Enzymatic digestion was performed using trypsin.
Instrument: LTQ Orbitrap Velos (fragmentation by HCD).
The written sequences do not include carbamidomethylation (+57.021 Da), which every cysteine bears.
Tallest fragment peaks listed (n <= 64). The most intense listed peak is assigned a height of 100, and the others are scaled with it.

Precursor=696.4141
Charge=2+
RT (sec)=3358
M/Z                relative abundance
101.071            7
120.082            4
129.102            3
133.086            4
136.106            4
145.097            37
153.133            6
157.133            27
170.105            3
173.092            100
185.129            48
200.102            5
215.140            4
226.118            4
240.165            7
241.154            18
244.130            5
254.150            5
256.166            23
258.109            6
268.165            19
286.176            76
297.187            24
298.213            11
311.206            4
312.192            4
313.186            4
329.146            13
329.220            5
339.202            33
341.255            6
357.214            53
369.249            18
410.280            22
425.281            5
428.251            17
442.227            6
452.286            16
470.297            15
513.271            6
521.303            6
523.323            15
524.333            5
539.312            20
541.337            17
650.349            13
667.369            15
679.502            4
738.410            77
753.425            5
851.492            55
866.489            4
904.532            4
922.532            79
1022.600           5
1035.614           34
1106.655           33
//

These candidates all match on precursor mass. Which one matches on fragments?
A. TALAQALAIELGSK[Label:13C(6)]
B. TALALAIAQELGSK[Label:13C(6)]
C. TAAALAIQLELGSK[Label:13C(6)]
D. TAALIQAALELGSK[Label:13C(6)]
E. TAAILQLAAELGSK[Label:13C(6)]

The answer is TALALAIAQELGSK[Label:13C(6)], option B. Counting the matched b and y ions gives 9 for A, 15 for B, 7 for C, 10 for D and 10 for E.

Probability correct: 99%
What each peak is:
| m/z | ion |
|---|---|
| 173.092 | b2 |
| 922.532 | y9 |
| 738.410 | y7 |
| 286.176 | b3 |
| 851.492 | y8 |
| 357.214 | b4 |
| 185.129 | int(AL) |
| 145.097 | a2 |
| 1035.614 | y10 |
| 1106.655 | y11 |
| 339.202 | b4-H2O |
| 157.133 | int(AL-CO) |
| 297.187 | y3 |
| 256.166 | int(ALA) |
| 539.312 | y5 |
| 268.165 | b3-H2O |
| 369.249 | int(ALAL) |
| 541.337 | b6 |
| 452.286 | b5-H2O |
| 667.369 | y6 |
| 470.297 | b5 |
| 523.323 | b6-H2O |
| 329.146 | int(AQE) |
| 650.349 | y6-NH3 |
| 298.213 | int(LAL) |
| 101.071 | Q immonium |
| 240.165 | y2 |
| 521.303 | y5-H2O |
| 153.133 | y1 |
| 442.227 | int(IAQE) |
| 258.109 | int(QE) |
| 200.102 | int(AQ) |
| 329.220 | a4 |
| 136.106 | y1-NH3 |
| 313.186 | int(IAQ) |